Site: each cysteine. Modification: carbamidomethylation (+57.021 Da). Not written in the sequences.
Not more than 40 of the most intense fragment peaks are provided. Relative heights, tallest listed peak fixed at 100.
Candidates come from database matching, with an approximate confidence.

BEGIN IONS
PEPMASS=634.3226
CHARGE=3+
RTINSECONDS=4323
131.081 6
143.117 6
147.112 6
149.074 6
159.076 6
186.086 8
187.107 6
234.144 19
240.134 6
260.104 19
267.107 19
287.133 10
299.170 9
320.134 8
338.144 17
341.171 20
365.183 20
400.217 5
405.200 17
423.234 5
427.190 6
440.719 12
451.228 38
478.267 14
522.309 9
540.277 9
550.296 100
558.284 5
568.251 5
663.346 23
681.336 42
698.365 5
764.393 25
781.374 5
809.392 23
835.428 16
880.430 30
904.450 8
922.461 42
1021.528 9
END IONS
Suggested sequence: HEAIVMQAVSATGQLMSK
Certainty: 0.99
PTMs: none | Formula: C80H137N23O26S2 | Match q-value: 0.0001 | Organism: Nitrospira moscoviensis | Neutral mass: 1899.946 Da | Order not fixed by the main ion series: H1-E2, G13-Q14
Fragment ions:
* 131.081 = internal SA-CO
* 147.112 = y1
* 159.076 = internal SA
* 186.086 = internal GQ
* 187.107 = internal VS
* 234.144 = y2
* 260.104 = internal MQ
* 267.107 = b2
* 287.133 = internal TGQ
* 299.170 = internal QAV
* 320.134 = b3-H2O
* 338.144 = b3
* 341.171 = b6 2+
* 365.183 = y3
* 400.217 = internal TGQL
* 405.200 = b7 2+
* 423.234 = a4
* 440.719 = b8 2+
* 451.228 = b4
* 478.267 = y4
* 550.296 = b5
* 663.346 = y6
* 681.336 = b6
* 764.393 = y7
* 809.392 = b7
* 835.428 = y8
* 880.430 = b8
* 904.450 = y9-H2O
* 922.461 = y9
* 1021.528 = y10

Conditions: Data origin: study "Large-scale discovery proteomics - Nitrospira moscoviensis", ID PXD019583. Sample: Nitrospira moscoviensis. Experimental condition: run type: fraction series; strain: M-1; genome: NZ_CP011801.1; material: cells; medium: NOB mineral salts medium with nitrite; setting: membrane bioreactor, steady state; extract: soluble protein fraction, high pH reversed-phase fractionated; fraction: high pH fraction 7. The proteins were cleaved with trypsin. MS/MS acquired on Q Exactive.